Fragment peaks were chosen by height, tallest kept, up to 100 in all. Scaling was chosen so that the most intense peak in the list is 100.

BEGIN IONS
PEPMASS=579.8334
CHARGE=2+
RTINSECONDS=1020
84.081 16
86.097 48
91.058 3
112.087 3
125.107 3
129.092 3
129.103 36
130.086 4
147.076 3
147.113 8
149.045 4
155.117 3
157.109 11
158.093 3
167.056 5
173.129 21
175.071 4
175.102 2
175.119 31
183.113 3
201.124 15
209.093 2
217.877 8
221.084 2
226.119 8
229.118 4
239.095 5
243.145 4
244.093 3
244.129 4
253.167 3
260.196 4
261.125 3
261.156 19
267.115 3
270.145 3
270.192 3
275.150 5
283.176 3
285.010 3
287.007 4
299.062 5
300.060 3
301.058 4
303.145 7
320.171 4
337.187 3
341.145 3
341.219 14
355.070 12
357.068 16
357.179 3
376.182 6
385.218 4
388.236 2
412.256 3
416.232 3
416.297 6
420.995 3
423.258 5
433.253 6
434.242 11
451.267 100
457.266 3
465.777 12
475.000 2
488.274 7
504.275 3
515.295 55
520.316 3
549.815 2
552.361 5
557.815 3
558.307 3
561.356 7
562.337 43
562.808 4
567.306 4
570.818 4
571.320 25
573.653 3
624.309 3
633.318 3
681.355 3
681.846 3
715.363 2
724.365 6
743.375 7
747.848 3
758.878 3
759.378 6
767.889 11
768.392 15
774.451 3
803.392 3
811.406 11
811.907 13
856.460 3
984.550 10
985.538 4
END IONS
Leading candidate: VERQTELKR [90%]
PTMs: none
Formula: C48H87N17O16
Precursor mass error: +0.5 ppm
Bonds covered: 5 of 8
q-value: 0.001
Protein: Polyadenylate-binding protein 1 (Pabpc1, P29341)
Protein positions: 270-278
Organism: Mus musculus
Precursor neutral mass: 1157.652 Da
Order taken from the database: V1-E2, Q4-E6
Peak annotations:
175.119,y1
416.297,y3
774.451,y6
465.777,y7^2
229.118,b2
385.218,b3
743.375,b6
856.460,b7
984.550,b8
157.109,y1-H2O
158.093,y1-NH3
457.266,y7-NH3^2
201.124,a2
570.818,precursor-H2O^2
571.320,precursor-NH3^2
84.081,immonium K-NH3
86.097,immonium L/I
112.087,immonium R-NH3

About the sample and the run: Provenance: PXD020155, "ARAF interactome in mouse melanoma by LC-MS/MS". Taxon: Mus musculus. Sample details: strain: NRAS-mutated mouse melanoma cells; material: cultured melanoma cells; medium: HAM F-12 with 10% fetal bovine serum; extract: anti-ARAF immunoprecipitation, on-bead tryptic digest. Peptides were generated by digestion with trypsin. Fragmentation: HCD; instrument: Q Exactive HF-X.